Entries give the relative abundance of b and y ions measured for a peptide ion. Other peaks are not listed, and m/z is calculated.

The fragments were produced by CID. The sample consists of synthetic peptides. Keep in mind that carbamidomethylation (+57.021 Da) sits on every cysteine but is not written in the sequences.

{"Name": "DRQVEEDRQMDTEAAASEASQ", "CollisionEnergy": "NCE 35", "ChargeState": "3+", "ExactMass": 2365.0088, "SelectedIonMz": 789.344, "MZ": [1110.477,1079.449,1066.961,1047.948,1031.443,966.921,964.422,934.384,923.405,887.887,872.374,869.863,863.374,852.368,816.850,757.348,752.328,747.828,734.332,701.804,663.294,644.291,628.305,592.257,578.771,521.220,514.741,499.262,434.188,305.146,234.108], "I": [889,20,999,20,579,310,20,20,899,539,20,20,20,240,160,80,60,60,150,110,70,90,20,110,20,130,10,20,30,30,40], "annotation": ["b20++","y11","b19++","y19++","b18++","b17++","y10","y17++","b16++","b15++","b7","y16++","y9","b14++","b13++","b6","b12++","y14++","y8","b11++","y7","b10++","b5","y6","b9++","y5","b8++","b4","y4","y3","y2"]}

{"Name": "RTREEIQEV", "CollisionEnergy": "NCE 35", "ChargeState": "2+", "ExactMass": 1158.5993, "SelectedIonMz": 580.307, "MZ": [1003.505,902.458,785.426,672.342,617.314,543.300,521.767,502.256,488.271,457.246,414.257,393.217,375.187,336.675,272.154,258.156,247.129], "I": [86,29,29,71,14,43,999,29,43,542,243,86,29,314,43,143,29], "annotation": ["y8","y7","b6","b5","y5","b4","b8++","y8++","y4","b7++","b3","b6++","y3","b5++","b4++","b2","y2"]}

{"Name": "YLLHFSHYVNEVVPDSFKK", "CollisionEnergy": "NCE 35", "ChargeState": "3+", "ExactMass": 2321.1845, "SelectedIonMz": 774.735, "MZ": [1601.811,1502.743,1403.674,1274.632,1261.679,1162.610,1160.589,1088.547,1080.068,1061.520,1048.567,1024.499,1023.526,966.984,950.965,919.525,907.449,898.457,824.920,820.456,801.409,761.398,751.875,721.388,712.875,702.341,674.366,637.819,631.343,624.335,581.809,580.798,531.264,527.298,524.787,509.308,460.266,449.732,410.732,390.239,361.198,277.155], "I": [20,20,20,20,60,230,100,20,20,50,80,90,230,260,20,200,50,220,40,410,400,30,749,889,30,999,70,230,40,40,90,230,190,60,20,130,20,40,20,30,20,50], "annotation": ["b13","b12","b11","b10","y11","y10","b9","b18++","y18++","b8","y9","b17++","y17++","y16++","b16++","y8","b15++","b7","y14++","y7","b13++","b6","b12++","y6","y12++","b11++","b5","b10++","y11++","y5","y10++","b9++","b8++","b4","y9++","y4","y8++","b7++","y7++","b3","y6++","b2"]}

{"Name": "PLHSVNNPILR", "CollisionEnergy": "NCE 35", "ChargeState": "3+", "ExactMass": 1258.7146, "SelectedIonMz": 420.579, "MZ": [762.389,726.426,648.346,612.383,581.838,534.303,525.296,498.340,486.767,456.767,435.235,430.225,401.287,381.698,363.716,348.203,324.677,306.695,288.203,267.655,249.674,211.144,201.147,175.119], "I": [90,50,100,70,20,40,40,999,30,10,20,70,150,220,90,40,120,60,160,40,310,20,30,40], "annotation": ["b7","y6","b6","y5","y10++","b5","y9++","y4","b9++","y8++","b4","b8++","y3","b7++","y6++","b3","b6++","y5++","y2","b5++","y4++","b2","y3++","y1"]}

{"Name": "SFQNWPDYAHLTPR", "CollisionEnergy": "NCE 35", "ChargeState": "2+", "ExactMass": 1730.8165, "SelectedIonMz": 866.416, "MZ": [1557.712,1460.659,1369.665,1359.612,1255.622,1246.528,1109.469,1069.542,1038.432,972.490,857.463,822.900,779.360,760.341,749.365,694.399,685.336,663.289,628.315,623.362,535.275,486.303,477.209,373.219,363.166,272.172], "I": [10,90,70,140,110,60,20,999,20,40,450,120,10,20,50,80,50,260,60,140,30,50,40,100,10,20], "annotation": ["b13","b12","y11","b11","y10","b10","b9","y9","b8","y8","y7","y13++","b13++","b6","y12++","y6","y11++","b5","y10++","y5","y9++","y4","b4","y3","b3","y2"]}

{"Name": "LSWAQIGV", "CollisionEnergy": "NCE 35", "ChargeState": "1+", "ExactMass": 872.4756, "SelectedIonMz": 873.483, "MZ": [760.399,756.404,699.382,673.367,586.298,487.287,458.240,416.250,387.203], "I": [50,500,999,100,230,30,60,30,20], "annotation": ["y7","b7","b6","y6","b5","y5","b4","y4","b3"]}

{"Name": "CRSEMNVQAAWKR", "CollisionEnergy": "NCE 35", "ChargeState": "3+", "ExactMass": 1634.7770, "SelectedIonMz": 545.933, "MZ": [1333.578,1147.498,1005.424,877.365,858.494,778.297,759.426,731.340,664.254,660.330,631.367,616.814,574.253,560.330,538.734,533.214,503.216,489.293,486.772,439.186,429.751,404.171,389.652,380.217,332.631,317.139,316.187,303.214,280.669,267.110,245.150,202.589,175.119], "I": [19,19,77,211,269,461,999,38,135,58,999,38,38,538,269,154,135,384,58,307,346,19,403,96,77,19,115,96,96,38,58,19,96], "annotation": ["b11","b10","b8","b7","y7","b6","y6","b12++","b5","y11++","y5","y10++","b10++","y4","b9++","b4","b8++","y3","y8++","b7++","y7++","b3","b6++","y6++","b5++","b2","y5++","y2","y4++","b4++","y3++","b3++","y1"]}

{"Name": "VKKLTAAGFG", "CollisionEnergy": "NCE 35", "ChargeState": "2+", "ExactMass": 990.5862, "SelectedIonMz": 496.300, "MZ": [892.525,769.493,764.430,712.472,641.434,636.335,570.397,523.251,469.350,458.784,446.766,422.203,385.250,356.739,356.266,351.166,280.129,228.171,223.108], "I": [40,250,689,380,240,80,180,140,230,999,270,120,40,30,70,80,100,130,160], "annotation": ["y9","b8","y8","b7","b6","y7","b5","y6","b4","b9++","y9++","y5","b8++","b7++","b3","y4","y3","b2","y2"]}

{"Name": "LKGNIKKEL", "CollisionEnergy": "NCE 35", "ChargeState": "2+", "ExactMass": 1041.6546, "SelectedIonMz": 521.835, "MZ": [929.578,911.567,801.483,782.525,744.461,654.430,630.419,526.335,517.334,465.293,456.287,413.251,401.245,391.766,389.239,299.208,261.145,242.186], "I": [40,10,819,200,60,150,50,40,20,999,939,50,60,100,200,20,20,170], "annotation": ["y8","b8","y7","b7","y6","b6","y5","b5","y4","y8++","b8++","b4","y7++","b7++","y3","b3","y2","b2"]}

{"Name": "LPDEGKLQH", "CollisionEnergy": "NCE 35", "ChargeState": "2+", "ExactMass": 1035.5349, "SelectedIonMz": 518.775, "MZ": [923.458,881.473,826.405,753.414,711.378,640.330,582.336,525.314,512.235,462.233,455.214,441.240,413.706,397.219,356.193,326.171,211.144,156.077], "I": [40,220,180,20,100,40,130,10,20,999,50,20,200,50,20,50,40,80], "annotation": ["y8","b8","y7","b7","y6","b6","y5","y4","b5","y8++","b4","b8++","y7++","y3","y6++","b3","b2","y1"]}

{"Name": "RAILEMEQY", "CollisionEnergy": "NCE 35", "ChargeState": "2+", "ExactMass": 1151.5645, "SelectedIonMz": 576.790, "MZ": [971.498,925.434,843.439,812.349,714.397,699.265,583.356,570.223,486.253,454.314,439.182,422.223,357.702,341.230,310.140,292.182,228.146,182.081], "I": [729,40,390,80,340,80,340,100,999,240,100,390,50,130,220,130,30,310], "annotation": ["b8","y7","b7","y6","b6","y5","b5","y4","b8++","b4","y3","b7++","b6++","b3","y2","b5++","b2","y1"]}